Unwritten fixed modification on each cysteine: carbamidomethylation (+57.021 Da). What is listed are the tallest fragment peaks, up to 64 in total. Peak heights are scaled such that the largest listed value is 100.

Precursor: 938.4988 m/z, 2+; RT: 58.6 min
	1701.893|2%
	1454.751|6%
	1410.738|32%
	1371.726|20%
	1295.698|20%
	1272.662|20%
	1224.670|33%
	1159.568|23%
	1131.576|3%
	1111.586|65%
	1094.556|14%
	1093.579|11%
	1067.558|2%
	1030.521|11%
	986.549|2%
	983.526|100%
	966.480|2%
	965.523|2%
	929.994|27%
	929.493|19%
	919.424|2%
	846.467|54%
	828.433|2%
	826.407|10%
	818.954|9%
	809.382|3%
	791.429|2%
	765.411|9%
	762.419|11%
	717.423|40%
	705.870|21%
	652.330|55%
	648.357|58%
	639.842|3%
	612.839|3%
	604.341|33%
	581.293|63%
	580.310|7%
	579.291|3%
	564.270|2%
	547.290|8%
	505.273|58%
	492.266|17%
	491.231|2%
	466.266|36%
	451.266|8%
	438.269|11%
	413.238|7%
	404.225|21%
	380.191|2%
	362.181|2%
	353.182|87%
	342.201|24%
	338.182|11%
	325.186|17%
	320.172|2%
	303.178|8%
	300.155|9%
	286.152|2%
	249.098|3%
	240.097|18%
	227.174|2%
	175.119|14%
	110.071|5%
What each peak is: 983.526 = y8; 353.182 = b3; 1111.586 = y9; 581.293 = b5; 505.273 = y4; 648.357 = y11^2; 652.330 = b6; 846.467 = y7; 717.423 = y6; 466.266 = b4; 604.341 = y5; 1224.670 = y10; 1410.738 = y12; 929.994 = p-17^2; 342.201 = LLD internal; 1159.568 = b10; 705.870 = y12^2; 404.225 = y3; 1272.662 = b11; 1371.726 = b12; 1295.698 = y11; 929.493 = p-18^2; 240.097 = b2; 492.266 = y8^2; 325.186 = a3; 175.119 = y1; 1094.556 = y9-17; 438.269 = a4; 762.419 = y13^2; 1093.579 = y9-18; 818.954 = y14^2; 765.411 = b7; 300.155 = LDA internal; 303.178 = y2; 547.290 = y9-18^2; 413.238 = LLDA internal; 1454.751 = b13-18; 110.071 = imm H; 612.839 = y10^2; 639.842 = y11-17^2; 1131.576 = a10; 564.270 = b5-17; 227.174 = LL internal; 362.181 = HEL-18 internal; 286.152 = y2-17; 380.191 = HEL internal; 965.523 = y8-18; 1701.893 = b15
First choice: [-17.0265]-QQLLDALQHELVTTQR (0.99)
Modified residues: cyclisation to pyroglutamate on the N-terminus
Calculated mass: 1874.9850 Da
Precursor error: -1.1 ppm
Share of listed intensity explained: 94%
Bonds covered: 14 of 15
Protein's organism: Homo sapiens
Observed mass: 1874.983 Da
Residues the ladder does not order: Q1-Q2

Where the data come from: The sample was prepared from Homo sapiens. MS/MS fragmentation: HCD.